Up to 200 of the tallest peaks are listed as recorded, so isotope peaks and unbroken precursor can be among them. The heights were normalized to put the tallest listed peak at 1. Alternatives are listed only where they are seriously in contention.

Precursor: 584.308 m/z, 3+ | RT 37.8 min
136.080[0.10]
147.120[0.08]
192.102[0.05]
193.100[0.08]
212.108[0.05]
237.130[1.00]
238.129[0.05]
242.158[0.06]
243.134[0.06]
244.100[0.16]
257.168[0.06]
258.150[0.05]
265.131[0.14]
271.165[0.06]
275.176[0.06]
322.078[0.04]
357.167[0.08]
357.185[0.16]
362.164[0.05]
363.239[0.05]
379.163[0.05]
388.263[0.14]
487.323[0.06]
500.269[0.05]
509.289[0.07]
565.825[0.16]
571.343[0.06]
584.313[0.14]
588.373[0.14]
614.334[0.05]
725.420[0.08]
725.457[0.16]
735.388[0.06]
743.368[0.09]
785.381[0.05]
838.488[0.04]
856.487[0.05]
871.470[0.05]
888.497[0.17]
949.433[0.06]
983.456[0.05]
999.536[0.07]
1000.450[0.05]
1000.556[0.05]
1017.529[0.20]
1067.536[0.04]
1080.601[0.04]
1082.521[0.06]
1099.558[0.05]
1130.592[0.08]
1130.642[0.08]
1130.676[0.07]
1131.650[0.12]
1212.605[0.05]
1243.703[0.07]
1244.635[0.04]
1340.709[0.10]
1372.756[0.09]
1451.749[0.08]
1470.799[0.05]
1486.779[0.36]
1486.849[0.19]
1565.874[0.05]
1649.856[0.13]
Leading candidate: TYNELLEYHTVLQK (high, 99%)
Modifications: none | Molecular formula: C80H123N19O25 | Monoisotopic mass: 1749.8938 Da | Share of listed intensity explained: 55% | Backbone bonds with an ion: 12 of 13 | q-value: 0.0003 | Neutral mass: 1749.902 Da
Interpreted peaks: a(2) (237.130) | a(2) isotope (238.129) | internal EL (243.134) | y(2)-NH3 (258.150) | y(2) (275.176) | b(3) (379.163) | y(3) (388.263) | y(4) (487.323) | y(8)-H2O++ (500.269) | y(8)++ (509.289) | y(9)++ (565.825) | y(5)-NH3 (571.343) | prec+++ (584.313) | y(5) (588.373) | y(6) (725.420) | y(12)-NH3++ (735.388) | y(7)-NH3 (871.470) | y(7) (888.497) | y(8)-H2O (999.536) | y(8) (1017.529) | y(9) (1130.642) | y(10) (1243.703) | y(11) (1372.756) | y(12) (1486.779) | y(13) (1649.856)

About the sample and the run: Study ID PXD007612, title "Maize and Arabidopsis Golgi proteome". Species listed for the study: Arabidopsis thaliana and Zea mays. The study compares the proteomes of ER and Golgi membranes isolated by flotation centrifugation from etiolated maize coleoptiles and young Arabidopsis leaves, focusing on cell wall synthesis enzymes. Maize Golgi membranes were further separated by free-flow electrophoresis into fractions to examine how the proteins are distributed across them. Cleaved with trypsin. The instrument was TripleTOF 5600.